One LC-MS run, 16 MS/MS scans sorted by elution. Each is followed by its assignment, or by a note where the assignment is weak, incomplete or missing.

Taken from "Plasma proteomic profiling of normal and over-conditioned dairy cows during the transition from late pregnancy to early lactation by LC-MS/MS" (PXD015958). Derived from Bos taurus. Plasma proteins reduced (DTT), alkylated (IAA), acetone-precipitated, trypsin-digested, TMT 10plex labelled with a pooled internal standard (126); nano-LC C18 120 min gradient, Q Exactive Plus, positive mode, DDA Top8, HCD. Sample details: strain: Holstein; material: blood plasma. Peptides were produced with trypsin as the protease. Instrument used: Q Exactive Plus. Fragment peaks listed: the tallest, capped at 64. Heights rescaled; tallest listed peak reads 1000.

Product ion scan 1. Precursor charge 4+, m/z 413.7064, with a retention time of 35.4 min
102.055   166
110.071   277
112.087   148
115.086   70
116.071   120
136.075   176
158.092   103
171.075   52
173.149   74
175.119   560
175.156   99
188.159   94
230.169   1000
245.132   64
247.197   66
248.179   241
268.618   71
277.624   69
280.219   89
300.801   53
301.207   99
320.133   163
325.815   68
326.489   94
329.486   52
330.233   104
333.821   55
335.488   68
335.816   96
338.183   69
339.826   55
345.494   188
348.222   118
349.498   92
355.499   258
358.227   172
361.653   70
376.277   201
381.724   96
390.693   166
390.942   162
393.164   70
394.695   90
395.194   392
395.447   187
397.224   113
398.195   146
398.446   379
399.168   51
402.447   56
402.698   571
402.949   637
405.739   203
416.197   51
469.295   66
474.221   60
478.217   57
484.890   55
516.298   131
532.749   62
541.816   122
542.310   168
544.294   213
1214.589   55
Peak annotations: 102.055 = E immonium | 112.087 = R-NH3 immonium | 136.075 = Y immonium | 158.092 = y_1-NH3 | 175.119 = y_1 | 230.169 = whole tag | 326.489 = y_5+++ | 330.233 = a_1 | 338.183 = y_2 | 348.222 = y_3++ | 355.499 = y_6+++ | 358.227 = b_1 | 416.197 = y_4-NH3++ | 532.749 = y_6++
Assignment: (tmt)-QTESEDK(tmt)YR plus a calcium ion in place of two protons (+37.947 Da), site not determined
Confidence in the match: 90%
Precursor neutral mass: 1650.796 Da

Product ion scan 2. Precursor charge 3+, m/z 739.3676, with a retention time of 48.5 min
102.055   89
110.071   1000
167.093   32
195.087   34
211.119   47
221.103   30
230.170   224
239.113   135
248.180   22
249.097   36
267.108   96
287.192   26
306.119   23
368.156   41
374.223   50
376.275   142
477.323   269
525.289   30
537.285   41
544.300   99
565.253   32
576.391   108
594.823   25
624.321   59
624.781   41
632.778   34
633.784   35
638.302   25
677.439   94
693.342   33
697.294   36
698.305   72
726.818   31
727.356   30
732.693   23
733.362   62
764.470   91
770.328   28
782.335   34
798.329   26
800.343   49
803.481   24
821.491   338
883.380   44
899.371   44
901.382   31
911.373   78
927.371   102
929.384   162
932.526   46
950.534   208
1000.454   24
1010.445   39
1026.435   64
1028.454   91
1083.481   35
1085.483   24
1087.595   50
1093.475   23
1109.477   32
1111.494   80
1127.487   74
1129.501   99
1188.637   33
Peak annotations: no assignments
Assignment: none found
Precursor neutral mass: 2215.081 Da

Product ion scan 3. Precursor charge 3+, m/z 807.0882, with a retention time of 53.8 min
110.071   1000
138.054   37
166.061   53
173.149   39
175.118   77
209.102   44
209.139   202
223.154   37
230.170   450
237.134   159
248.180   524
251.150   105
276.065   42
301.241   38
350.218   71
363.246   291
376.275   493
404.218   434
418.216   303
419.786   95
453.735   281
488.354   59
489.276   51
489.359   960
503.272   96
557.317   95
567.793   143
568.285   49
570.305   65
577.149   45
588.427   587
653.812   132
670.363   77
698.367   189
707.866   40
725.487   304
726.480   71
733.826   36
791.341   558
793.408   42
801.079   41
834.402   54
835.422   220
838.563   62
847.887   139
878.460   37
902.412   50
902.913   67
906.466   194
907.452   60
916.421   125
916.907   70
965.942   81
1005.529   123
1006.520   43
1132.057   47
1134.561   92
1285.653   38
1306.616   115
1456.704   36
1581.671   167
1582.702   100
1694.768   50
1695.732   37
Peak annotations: 110.071 = H immonium | 209.102 = internal HA | 209.139 = internal HV-CO | 223.154 = internal IH-CO | 230.170 = whole tag | 237.134 = internal HV | 251.150 = internal IH | 276.065 = internal DC(cam) | 350.218 = internal IHV | 363.246 = y_4++ | 376.275 = y_1 | 418.216 = b_5++ | 419.786 = y_5++ | 453.735 = b_6++ | 489.359 = y_2 | 503.272 = b_7++ | 557.317 = y_7++ | 567.793 = b_8++ | 570.305 = b_3 | 588.427 = y_3 | 653.812 = b_10++ | 698.367 = b_4 | 707.866 = y_10++ | 725.487 = y_4 | 733.826 = b_11++ | 791.341 = b_12++ | 801.079 = parent-H2O+++ | 835.422 = b_5 | 838.563 = y_5 | 847.887 = b_13++ | 878.460 = a_6 | 906.466 = b_6 | 916.421 = b_14++ | 965.942 = b_15++ | 1005.529 = b_7 | 1134.561 = b_8 | 1285.653 = y_9 | 1306.616 = b_10 | 1581.671 = b_12 | 1694.768 = b_13
Assignment: (tmt)-Q(-nh3)QTQHAVEGDC(cam)DIHVLK(tmt)
Confidence in the match: 30%
Could also be: (tmt)-QQ(-nh3)TQHAVEGDC(cam)DIHVLK(tmt) - 30%; (tmt)-QQTQ(-nh3)HAVEGDC(cam)DIHVLK(tmt) - 10%
Precursor neutral mass: 2418.243 Da

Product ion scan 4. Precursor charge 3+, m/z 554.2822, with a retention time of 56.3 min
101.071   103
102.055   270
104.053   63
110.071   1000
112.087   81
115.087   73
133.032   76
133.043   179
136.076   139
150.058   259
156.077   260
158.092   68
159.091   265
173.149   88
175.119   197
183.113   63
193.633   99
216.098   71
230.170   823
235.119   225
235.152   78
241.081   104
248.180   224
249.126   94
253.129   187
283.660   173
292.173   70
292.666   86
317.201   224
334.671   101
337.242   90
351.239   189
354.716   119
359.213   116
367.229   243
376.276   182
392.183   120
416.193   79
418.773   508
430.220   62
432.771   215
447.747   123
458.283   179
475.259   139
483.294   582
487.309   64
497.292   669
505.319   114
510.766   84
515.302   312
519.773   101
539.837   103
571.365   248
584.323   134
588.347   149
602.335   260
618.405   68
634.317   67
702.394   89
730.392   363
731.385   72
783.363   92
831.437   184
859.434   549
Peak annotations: 102.055 = E immonium | 110.071 = H immonium | 133.043 = C(cam) immonium | 156.077 = y_1 | 230.170 = whole tag | 235.119 = y_2-H2O | 253.129 = y_2 | 354.716 = b_4++ | 359.213 = b_1 | 447.747 = b_6++ | 458.283 = b_2 | 510.766 = b_8-H2O++ | 519.773 = b_8++ | 571.365 = b_3
Assignment: (tmt)-EVLHADSGPC(cam)LPH
Confidence in the match: 85%
Cleavages seen: 8 of 12
Precursor neutral mass: 1659.825 Da

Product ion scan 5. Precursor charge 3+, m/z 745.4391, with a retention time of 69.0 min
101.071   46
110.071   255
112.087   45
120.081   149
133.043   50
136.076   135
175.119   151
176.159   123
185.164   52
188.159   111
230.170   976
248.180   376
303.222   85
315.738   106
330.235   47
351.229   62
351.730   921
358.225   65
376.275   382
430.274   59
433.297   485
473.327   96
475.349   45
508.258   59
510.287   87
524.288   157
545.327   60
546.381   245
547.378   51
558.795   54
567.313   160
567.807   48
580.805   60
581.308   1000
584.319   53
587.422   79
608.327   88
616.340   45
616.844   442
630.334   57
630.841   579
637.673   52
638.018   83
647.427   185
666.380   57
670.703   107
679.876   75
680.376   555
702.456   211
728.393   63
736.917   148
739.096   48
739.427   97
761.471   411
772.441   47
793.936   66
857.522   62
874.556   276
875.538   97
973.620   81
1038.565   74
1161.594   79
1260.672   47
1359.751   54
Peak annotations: 133.043 = C(cam) immonium | 230.170 = whole tag | 351.730 = b_2++ | 376.275 = y_1 | 433.297 = y_2 | 524.288 = b_6++ | 546.381 = y_3 | 581.308 = b_7++ | 587.422 = b_1 | 630.841 = b_8++ | 647.427 = y_4 | 680.376 = b_9++ | 702.456 = b_2 | 736.917 = b_10++ | 739.096 = parent-H2O+++ | 739.427 = parent-NH3+++ | 761.471 = y_5 | 793.936 = b_11++ | 857.522 = y_6-NH3 | 874.556 = y_6 | 973.620 = y_7 | 1260.672 = b_8 | 1359.751 = b_9
Assignment: (tmt)-K(tmt)N(deam)GGAC(cam)NVVINTLGK(tmt) picked at isotope +1
Confidence in the match: 90%
Cleavages seen: 11 of 14
Precursor neutral mass: 2233.295 Da (M+1 peak)

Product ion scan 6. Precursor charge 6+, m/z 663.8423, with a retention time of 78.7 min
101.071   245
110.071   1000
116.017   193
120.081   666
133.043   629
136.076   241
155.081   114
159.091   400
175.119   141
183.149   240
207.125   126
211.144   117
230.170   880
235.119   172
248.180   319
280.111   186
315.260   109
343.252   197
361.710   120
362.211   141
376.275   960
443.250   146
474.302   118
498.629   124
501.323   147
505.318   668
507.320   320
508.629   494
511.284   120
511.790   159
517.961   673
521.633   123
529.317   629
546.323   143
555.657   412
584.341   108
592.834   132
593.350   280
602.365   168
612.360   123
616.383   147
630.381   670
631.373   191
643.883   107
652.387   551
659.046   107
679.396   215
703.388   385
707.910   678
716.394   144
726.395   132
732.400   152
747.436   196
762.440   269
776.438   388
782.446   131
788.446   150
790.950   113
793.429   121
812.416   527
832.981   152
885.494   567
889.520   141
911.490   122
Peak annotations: 101.071 = Q immonium | 110.071 = H immonium | 120.081 = F immonium | 133.043 = C(cam) immonium | 155.081 = internal GP | 183.149 = internal PL-CO | 211.144 = internal PL | 230.170 = whole tag | 376.275 = y_1 | 505.318 = y_2 | 507.320 = b_5++ | 517.961 = b_10+++ | 555.657 = b_11+++ | 593.350 = b_12+++ | 612.360 = b_13+++ | 643.883 = b_7++ | 652.387 = y_3 | 679.396 = b_8++ | 703.388 = b_16+++ | 707.910 = b_9++ | 732.400 = b_17+++ | 776.438 = b_10++ | 812.416 = y_4 | 832.981 = b_11++ | 889.520 = b_12++ | 911.490 = y_5
Assignment: (tmt)-VK(tmt)PTELC(cam)AGHLIGGTDSC(cam)QGDSGGPLVC(cam)FEK(tmt) picked at isotope +1
Confidence in the match: 98%
Cleavages seen: 15 of 30
Precursor neutral mass: 3977.010 Da (M+1 peak)

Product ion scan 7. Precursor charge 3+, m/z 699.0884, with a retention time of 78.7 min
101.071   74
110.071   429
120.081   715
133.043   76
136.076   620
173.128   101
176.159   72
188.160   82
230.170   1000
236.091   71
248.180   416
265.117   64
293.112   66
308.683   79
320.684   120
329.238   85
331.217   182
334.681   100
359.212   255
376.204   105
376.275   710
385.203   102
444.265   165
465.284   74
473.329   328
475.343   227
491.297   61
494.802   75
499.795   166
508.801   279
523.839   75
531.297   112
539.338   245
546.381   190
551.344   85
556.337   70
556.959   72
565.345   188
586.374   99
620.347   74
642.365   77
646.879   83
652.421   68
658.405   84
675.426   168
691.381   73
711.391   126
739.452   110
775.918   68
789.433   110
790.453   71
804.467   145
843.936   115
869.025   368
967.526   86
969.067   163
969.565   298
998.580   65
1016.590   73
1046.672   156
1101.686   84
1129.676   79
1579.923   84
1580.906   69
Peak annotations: 230.170 = whole tag | 376.275 = y_1 | 539.338 = y_5++ | 998.580 = b_8-H2O | 1016.590 = b_8
Assignment: (tmt)-LAEALTTSQ(deam)NK(tmt)TK(tmt) picked at isotope +2
Confidence in the match: 15%
Could also be: (tmt)-LAEALTTSQN(deam)K(tmt)TK(tmt) picked at isotope +2 - 10%
Precursor neutral mass: 2094.243 Da (M+2 peak)

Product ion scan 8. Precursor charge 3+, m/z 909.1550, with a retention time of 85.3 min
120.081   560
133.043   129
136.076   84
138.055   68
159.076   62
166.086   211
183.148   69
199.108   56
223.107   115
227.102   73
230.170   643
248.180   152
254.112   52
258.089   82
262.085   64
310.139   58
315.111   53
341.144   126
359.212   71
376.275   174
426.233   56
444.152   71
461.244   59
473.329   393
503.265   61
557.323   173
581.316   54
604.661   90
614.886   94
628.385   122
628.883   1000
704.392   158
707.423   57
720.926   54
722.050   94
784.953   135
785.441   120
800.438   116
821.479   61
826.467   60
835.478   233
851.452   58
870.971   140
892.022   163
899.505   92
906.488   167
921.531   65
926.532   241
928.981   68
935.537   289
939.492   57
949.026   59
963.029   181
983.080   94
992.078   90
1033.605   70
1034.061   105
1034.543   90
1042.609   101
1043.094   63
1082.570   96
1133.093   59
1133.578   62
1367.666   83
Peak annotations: 120.081 = F immonium | 133.043 = C(cam) immonium | 159.076 = internal AS | 166.086 = y_1 | 223.107 = y_2 | 230.170 = whole tag | 262.085 = internal TC(cam) | 310.139 = y_3 | 359.212 = b_1 | 503.265 = b_3 | 628.883 = b_8++ | 720.926 = b_10++ | 784.953 = b_11++ | 800.438 = b_6 | 826.467 = b_12-H2O++ | 835.478 = b_12++ | 892.022 = b_13++ | 899.505 = b_7 | 926.532 = b_14-H2O++ | 935.537 = b_14++ | 983.080 = b_15-H2O++ | 992.078 = b_15++ | 1033.605 = b_16-H2O++ | 1042.609 = b_16++
Assignment: (tmt)-ESGPSLVK(tmt)PSQTLSLTC(cam)TASGF
Confidence in the match: 99%
Cleavages seen: 15 of 21
Precursor neutral mass: 2724.443 Da

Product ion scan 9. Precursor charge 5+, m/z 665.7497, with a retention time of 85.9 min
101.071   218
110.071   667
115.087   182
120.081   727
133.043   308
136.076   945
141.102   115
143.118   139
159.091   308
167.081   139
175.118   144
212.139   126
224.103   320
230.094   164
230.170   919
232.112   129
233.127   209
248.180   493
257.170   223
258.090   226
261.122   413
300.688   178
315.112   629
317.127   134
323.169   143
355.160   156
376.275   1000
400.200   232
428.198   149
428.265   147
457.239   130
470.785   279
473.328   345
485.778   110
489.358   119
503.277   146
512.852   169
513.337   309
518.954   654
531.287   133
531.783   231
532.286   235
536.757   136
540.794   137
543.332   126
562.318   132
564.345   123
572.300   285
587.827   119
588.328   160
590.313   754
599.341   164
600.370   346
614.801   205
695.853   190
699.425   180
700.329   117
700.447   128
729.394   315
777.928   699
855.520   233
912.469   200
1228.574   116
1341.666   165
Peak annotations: 101.071 = Q immonium | 110.071 = H immonium | 133.043 = C(cam) immonium | 136.076 = Y immonium | 159.091 = W immonium | 230.094 = internal PC(cam)-CO | 230.170 = whole tag | 233.127 = internal PY-CO | 257.170 = y_2++ | 258.090 = internal PC(cam) | 261.122 = internal PY | 300.688 = y_3++ | 315.112 = internal PC(cam)G | 317.127 = internal C(cam)VG | 323.169 = internal PPQ | 376.275 = y_1 | 428.198 = internal GLPC(cam) | 428.265 = y_6++ | 485.778 = y_7++ | 503.277 = b_2 | 513.337 = y_2 | 518.954 = y_12+++ | 540.794 = y_8-H2O++ | 562.318 = a_3 | 572.300 = b_3-H2O | 590.313 = b_3 | 599.341 = y_9++ | 600.370 = y_3 | 699.425 = y_4 | 700.329 = internal PPYVQN(deam) | 729.394 = y_11++ | 777.928 = y_12++ | 855.520 = y_6 | 912.469 = b_6 | 1341.666 = b_10
Assignment: (tmt)-WSSPPQC(cam)VGLPC(cam)GLPPYVQN(deam)GVVSHK(tmt) picked at isotope +2
Confidence in the match: 90%
Cleavages seen: 13 of 25
Precursor neutral mass: 3323.712 Da (M+2 peak)

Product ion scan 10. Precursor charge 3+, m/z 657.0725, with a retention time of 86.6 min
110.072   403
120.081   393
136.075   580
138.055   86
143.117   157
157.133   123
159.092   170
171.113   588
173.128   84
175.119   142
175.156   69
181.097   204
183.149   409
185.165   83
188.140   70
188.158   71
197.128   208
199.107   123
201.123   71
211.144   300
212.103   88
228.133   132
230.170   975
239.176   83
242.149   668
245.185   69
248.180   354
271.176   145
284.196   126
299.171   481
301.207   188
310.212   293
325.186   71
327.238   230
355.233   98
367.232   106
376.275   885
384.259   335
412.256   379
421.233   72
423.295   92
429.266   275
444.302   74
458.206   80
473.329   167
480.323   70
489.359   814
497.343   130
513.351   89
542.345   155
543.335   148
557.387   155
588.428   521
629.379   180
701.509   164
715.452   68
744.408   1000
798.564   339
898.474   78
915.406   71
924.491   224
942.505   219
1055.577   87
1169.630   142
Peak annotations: 230.170 = whole tag | 245.185 = y_2++ | 301.207 = b_1 | 310.212 = internal PLV | 325.186 = internal LNP | 376.275 = y_1 | 423.295 = internal PLVL | 429.266 = b_2 | 489.359 = y_2 | 513.351 = y_7++ | 542.345 = b_3 | 588.428 = y_3 | 629.379 = b_4 | 701.509 = y_4 | 744.408 = b_5 | 798.564 = y_5 | 924.491 = b_7-H2O | 942.505 = b_7 | 1055.577 = b_8 | 1169.630 = b_9
Assignment: (tmt)-AQLSDPTLNPLVLK(tmt) picked at isotope +2
Confidence in the match: 99%
Cleavages seen: 12 of 13
Precursor neutral mass: 1968.196 Da (M+2 peak)

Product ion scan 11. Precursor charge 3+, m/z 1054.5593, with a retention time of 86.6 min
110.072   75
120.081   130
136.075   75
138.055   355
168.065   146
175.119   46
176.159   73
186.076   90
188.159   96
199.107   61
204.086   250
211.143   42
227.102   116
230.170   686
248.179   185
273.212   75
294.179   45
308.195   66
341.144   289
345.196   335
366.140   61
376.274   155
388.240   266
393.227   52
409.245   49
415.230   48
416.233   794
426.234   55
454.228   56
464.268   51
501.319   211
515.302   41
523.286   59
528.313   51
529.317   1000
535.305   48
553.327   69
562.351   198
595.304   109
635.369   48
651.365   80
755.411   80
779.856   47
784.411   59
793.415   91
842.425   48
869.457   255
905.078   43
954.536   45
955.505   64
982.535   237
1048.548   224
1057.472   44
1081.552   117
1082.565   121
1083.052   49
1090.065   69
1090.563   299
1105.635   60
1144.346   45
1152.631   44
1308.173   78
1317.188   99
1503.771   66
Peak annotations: 120.081 = F immonium | 199.107 = internal PE-CO | 211.143 = internal IP | 227.102 = internal PE | 230.170 = whole tag | 341.144 = internal PEN | 345.196 = b_1 | 376.274 = y_1 | 388.240 = a_2 | 416.233 = b_2 | 454.228 = internal IPEN | 501.319 = a_3 | 529.317 = b_3 | 635.369 = y_3 | 755.411 = b_5 | 869.457 = b_6 | 954.536 = a_7 | 982.535 = b_7 | 1048.548 = parent-H2O+++ | 1081.552 = y_15-H2O++ | 1090.563 = y_15++ | 1308.173 = y_19-H2O++ | 1317.188 = y_19++
Assignment: (tmt)-DAIPENLP(ox)PLTADFAEDK(tmt)DVC(cam)K(tmt)
Confidence in the match: 15%
Could also be: (tmt)-DAIPENLPP(ox)LTADFAEDK(tmt)DVC(cam)K(tmt) - 15%
Precursor neutral mass: 3160.656 Da

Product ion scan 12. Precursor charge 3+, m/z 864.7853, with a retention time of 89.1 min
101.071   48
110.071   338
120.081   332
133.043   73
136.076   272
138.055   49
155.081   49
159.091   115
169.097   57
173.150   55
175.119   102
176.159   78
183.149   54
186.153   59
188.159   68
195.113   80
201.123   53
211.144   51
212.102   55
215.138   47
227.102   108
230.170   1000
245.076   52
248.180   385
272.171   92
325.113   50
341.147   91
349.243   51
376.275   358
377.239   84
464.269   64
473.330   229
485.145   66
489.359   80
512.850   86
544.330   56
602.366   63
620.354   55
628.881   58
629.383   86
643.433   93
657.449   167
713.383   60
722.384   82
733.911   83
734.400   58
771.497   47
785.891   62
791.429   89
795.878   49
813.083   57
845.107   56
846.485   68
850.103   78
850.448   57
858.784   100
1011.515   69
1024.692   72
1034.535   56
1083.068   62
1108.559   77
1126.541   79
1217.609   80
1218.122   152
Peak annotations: no assignments
Assignment: unidentified
Precursor neutral mass: 2591.334 Da

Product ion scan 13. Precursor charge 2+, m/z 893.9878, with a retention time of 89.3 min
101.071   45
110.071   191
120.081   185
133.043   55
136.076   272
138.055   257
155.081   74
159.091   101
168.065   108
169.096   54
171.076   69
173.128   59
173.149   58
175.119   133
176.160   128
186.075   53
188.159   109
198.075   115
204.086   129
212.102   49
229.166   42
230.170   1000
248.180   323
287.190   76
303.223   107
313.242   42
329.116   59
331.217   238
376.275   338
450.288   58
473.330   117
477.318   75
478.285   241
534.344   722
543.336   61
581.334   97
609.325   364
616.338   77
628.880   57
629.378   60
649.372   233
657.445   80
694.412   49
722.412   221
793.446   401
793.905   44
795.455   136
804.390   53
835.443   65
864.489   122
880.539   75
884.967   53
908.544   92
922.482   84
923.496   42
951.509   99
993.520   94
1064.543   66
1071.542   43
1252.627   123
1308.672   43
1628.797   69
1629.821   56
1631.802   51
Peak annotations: 120.081 = F immonium | 159.091 = W immonium | 230.170 = whole tag | 303.223 = a_1 | 331.217 = b_1 | 376.275 = y_1 | 450.288 = a_2 | 477.318 = y_2 | 478.285 = b_2 | 534.344 = y_3 | 581.334 = a_3 | 609.325 = b_3 | 649.372 = y_4 | 694.412 = a_4 | 722.412 = b_4 | 793.446 = b_5 | 835.443 = y_5 | 864.489 = b_6 | 884.967 = parent-NH3++ | 922.482 = y_6 | 951.509 = b_7 | 993.520 = y_7 | 1064.543 = y_8 | 1252.627 = b_9 | 1308.672 = y_10
Assignment: (tmt)-TFMLAASWN(deam)GTK(tmt) picked at isotope +1
Confidence in the match: 90%
Cleavages seen: 11 of 11
Precursor neutral mass: 1785.961 Da (M+1 peak)

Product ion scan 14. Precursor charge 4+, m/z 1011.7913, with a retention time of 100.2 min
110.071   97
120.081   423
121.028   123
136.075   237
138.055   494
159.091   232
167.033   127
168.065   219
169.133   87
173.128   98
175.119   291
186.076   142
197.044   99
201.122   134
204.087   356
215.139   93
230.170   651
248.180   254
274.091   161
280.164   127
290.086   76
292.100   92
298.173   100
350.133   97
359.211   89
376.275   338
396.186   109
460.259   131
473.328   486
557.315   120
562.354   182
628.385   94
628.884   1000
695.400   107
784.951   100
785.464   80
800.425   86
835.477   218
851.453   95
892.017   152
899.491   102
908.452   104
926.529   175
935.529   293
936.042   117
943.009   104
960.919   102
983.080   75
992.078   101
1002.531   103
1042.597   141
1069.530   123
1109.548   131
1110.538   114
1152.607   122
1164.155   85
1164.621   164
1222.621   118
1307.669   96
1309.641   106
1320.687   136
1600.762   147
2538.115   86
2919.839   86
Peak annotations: 120.081 = F immonium | 136.075 = Y immonium | 159.091 = W immonium | 173.128 = internal SL-CO | 175.119 = y_1 | 201.122 = internal SL | 215.139 = internal TL | 230.170 = whole tag | 280.164 = internal PSL-H2O | 298.173 = internal PSL | 359.211 = b_1 | 460.259 = y_3 | 628.884 = b_8++ | 784.951 = b_11++ | 800.425 = b_6 | 835.477 = b_12++ | 892.017 = b_13++ | 899.491 = b_7 | 908.452 = y_7 | 926.529 = b_14-H2O++ | 935.529 = b_14++ | 983.080 = b_15-H2O++ | 992.078 = b_15++ | 1042.597 = b_16++ | 1109.548 = y_9 | 1164.155 = b_18-H2O++ | 1164.621 = b_18-NH3++ | 1222.621 = y_10 | 1309.641 = y_11 | 1600.762 = y_14
Assignment: (tmt)-ESGPSLVK(tmt)PSQTLSLTC(cam)TVSGFSLSNYDVAWVR
Confidence in the match: 90%
Cleavages seen: 17 of 32
Precursor neutral mass: 4043.136 Da

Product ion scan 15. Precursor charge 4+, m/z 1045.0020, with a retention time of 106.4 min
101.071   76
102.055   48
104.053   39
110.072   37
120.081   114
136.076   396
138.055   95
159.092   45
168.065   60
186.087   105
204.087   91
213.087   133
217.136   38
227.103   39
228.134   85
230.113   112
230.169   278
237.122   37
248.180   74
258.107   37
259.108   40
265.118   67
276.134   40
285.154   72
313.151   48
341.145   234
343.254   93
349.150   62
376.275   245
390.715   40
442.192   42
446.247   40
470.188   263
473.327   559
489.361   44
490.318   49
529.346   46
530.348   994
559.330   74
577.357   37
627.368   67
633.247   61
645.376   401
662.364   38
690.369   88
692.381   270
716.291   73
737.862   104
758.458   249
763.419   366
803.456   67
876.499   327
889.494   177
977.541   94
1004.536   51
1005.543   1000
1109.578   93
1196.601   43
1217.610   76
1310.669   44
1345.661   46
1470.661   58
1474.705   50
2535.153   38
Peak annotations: 101.071 = Q immonium | 102.055 = E immonium | 104.053 = M immonium | 120.081 = F immonium | 136.076 = Y immonium | 186.087 = internal GQ | 228.134 = internal QV | 230.113 = internal QE-CO | 230.169 = whole tag | 237.122 = internal YT-CO | 258.107 = internal QE | 265.118 = internal YT | 276.134 = internal QF | 285.154 = internal GQV | 343.254 = b_1 | 349.150 = internal YGQ | 376.275 = y_1 | 473.327 = y_2 | 490.318 = b_2 | 530.348 = y_3 | 577.357 = b_3 | 627.368 = y_4-H2O | 645.376 = y_4 | 692.381 = b_4 | 758.458 = y_5 | 763.419 = b_5 | 876.499 = b_6 | 889.494 = y_6 | 1005.543 = b_7 | 1109.578 = y_8 | 1196.601 = y_9 | 1310.669 = y_10
Assignment: (tmt)-IFSDALEP(ox)DQEYTYGQVVQFEC(cam)NSGYMLDGPK(tmt) picked at isotope +2
Confidence in the match: 80%
Could also be: (tmt)-IFSDALEPDQEYTYGQVVQFEC(cam)NSGYM(ox)LDGPK(tmt) picked at isotope +2 - 20%
Precursor neutral mass: 4175.979 Da (M+2 peak)

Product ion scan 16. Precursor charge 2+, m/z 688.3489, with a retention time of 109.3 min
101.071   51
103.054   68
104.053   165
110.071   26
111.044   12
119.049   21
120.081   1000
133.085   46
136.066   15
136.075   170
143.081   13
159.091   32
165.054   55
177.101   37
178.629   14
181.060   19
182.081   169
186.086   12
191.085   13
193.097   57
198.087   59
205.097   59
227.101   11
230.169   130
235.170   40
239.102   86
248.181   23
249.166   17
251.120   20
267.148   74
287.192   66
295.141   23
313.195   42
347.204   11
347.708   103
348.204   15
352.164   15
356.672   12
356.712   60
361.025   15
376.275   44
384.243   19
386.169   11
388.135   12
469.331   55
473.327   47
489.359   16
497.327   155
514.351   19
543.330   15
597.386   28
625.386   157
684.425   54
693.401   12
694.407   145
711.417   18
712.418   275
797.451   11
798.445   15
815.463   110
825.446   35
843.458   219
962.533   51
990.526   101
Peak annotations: 101.071 = Q immonium | 104.053 = M immonium | 120.081 = F immonium | 136.075 = Y immonium | 177.101 = internal FG-CO | 182.081 = y_1 | 205.097 = internal FG | 230.169 = whole tag | 239.102 = y_2 | 267.148 = internal FF-CO | 287.192 = b_1 | 295.141 = internal FF | 352.164 = internal FFG | 384.243 = b_2 | 386.169 = y_3 | 469.331 = a_3 | 497.327 = b_3 | 625.386 = b_4 | 684.425 = a_5 | 694.407 = b_5-H2O | 712.418 = b_5 | 815.463 = a_6 | 825.446 = b_6-H2O | 843.458 = b_6 | 962.533 = a_7 | 990.526 = b_7
Assignment: (tmt)-GPIQSMFFGY
Confidence in the match: 99%
Cleavages seen: 9 of 9
Precursor neutral mass: 1374.683 Da